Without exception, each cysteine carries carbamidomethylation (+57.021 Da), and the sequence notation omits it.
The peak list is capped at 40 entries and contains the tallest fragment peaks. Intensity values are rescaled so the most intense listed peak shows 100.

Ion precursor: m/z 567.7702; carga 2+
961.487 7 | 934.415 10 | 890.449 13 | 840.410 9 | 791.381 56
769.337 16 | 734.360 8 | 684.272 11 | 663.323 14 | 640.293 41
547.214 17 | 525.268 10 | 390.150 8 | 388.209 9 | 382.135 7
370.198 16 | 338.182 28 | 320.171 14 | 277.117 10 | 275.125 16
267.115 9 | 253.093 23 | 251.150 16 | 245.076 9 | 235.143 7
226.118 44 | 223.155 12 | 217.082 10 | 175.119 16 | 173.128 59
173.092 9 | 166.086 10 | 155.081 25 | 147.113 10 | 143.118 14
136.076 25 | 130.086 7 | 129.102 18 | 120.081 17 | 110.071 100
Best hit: SIHIHHDEF
Chance of being right: 99%
Molecular formula: C51H71N15O15; Intensity explained: 42%; Backbone bonds with an ion: 6 of 8; Order not fixed by the main ion series: S1-I2, H6-D7
Peak assignments: 110.07 (imm H), 120.08 (imm F), 166.09 (y1), 173.13 (a2), 277.12 (y2-H2O), 320.17 (b3-H2O), 338.18 (b3), 382.14 (internal HDE), 388.21 (internal HIH), 390.15 (internal HHD), 525.27 (internal HIHH), 547.21 (y4), 684.27 (y5), 840.41 (b7), 934.42 (y7)

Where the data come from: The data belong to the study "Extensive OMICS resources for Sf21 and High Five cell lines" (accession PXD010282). The study covers Spodoptera frugiperda and Trichoplusia ni. Digestion: trypsin. Peaks come from MaxQuant's processed lists, in which most multiply charged fragments are given as 1+.